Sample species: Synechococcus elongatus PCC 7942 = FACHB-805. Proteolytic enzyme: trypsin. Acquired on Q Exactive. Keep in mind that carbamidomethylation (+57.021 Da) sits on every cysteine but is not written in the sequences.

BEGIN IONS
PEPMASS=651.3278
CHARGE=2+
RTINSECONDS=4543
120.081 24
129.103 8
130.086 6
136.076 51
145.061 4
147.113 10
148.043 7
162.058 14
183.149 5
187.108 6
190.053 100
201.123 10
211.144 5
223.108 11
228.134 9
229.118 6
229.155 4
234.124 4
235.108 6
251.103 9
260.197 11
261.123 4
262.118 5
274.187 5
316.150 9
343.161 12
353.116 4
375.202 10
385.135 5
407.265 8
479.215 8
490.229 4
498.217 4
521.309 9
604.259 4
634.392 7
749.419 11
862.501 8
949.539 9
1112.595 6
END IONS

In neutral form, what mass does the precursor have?
Neutral mass = 2 × (m/z − 1.00728) = 1300.641 Da.

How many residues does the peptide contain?
10 residues long.

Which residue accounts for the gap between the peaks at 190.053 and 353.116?
Gap 163.063: tyrosine (Y), residue mass 163.063.

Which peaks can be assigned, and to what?
147.113 y1 +K | 260.197 y2 +L | 407.265 y3 +F | 521.309 y4 +N | 634.392 y5 +I | 749.419 y6 +D | 862.501 y7 +L | 949.539 y8 +S | 1112.595 y9 +Y | 190.053 b1 +(+42.01)-M(+15.99) | 353.116 b2 +Y | 129.103 y1-18 | 130.086 y1-17 | 604.259 b5-64 | 162.058 a1 | 201.123 int. SL | 223.108 int. YS-28 | 228.134 int. IN | 229.118 int. LD | 234.124 int. NF-28 | 251.103 int. YS | 262.118 int. NF | 316.150 int. SLD | 343.161 int. DIN | 375.202 int. INF | 479.215 int. YSLD | 490.229 int. DINF | 120.081 imm F | 136.076 imm Y

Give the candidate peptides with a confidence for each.
(+42.01)-M(+15.99)YSLDINFLK - 0.99